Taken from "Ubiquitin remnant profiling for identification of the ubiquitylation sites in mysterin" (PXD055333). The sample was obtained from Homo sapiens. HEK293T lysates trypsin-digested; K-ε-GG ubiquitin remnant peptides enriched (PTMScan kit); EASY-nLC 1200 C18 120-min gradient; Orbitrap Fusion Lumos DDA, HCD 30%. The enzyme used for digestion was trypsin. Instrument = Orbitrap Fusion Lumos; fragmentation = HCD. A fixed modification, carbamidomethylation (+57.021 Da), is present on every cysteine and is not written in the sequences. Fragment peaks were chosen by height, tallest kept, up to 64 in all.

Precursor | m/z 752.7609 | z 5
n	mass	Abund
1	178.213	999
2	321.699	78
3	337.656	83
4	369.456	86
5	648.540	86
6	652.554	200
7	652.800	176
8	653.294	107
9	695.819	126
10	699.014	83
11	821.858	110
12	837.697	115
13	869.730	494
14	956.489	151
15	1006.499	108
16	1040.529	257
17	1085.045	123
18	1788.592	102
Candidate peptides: {"KYFLCLASGIPCVSHVWVHDSCHANQLQNYR": "60%"}
Fragment matches: y11++ = 695.819; y13++ = 821.858; y21+++ = 869.730; y8 = 1006.499; b9 = 1040.529